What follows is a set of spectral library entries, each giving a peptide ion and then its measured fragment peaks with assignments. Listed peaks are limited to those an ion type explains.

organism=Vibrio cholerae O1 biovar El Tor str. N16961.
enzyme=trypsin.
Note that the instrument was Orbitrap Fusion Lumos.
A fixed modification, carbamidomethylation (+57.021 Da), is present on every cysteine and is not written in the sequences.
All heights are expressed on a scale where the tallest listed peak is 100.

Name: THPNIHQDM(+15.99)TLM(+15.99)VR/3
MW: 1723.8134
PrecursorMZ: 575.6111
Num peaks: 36
101.071 7 Imm-Q
110.072 18 Imm-H
175.119 17 y1
211.119 15 y3++
221.104 8 b2-H2O
239.114 100 b2
274.188 3 y2
325.187 11 int PNI
462.248 10 int HPNI
504.238 3 y8-H2O++
534.305 5 y4
541.930 5 y13+++
549.771 8 y9-CH4SO++
554.278 5 parent-CH4SO+++
554.610 7 parent-CH4SO+++ iso1
563.292 4 b5
581.772 10 y9++
590.304 8 int PNIHQ
606.314 3 y10-CH4SO++
635.360 6 y5
638.317 5 y10++
663.339 4 y11-CH4SO++
695.333 4 y11++
700.351 4 b6
705.331 8 int PNIHQD
711.862 73 y12-CH4SO++
734.853 5 y12-H2O++
735.350 9 y12-NH3++
743.861 60 y12++
744.362 65 y12++ iso1
782.390 3 y6
833.422 13 y7-CH4SO
897.434 10 y7
961.479 16 y8-CH4SO
1025.476 11 y8
1162.527 6 y9
Probability: 99%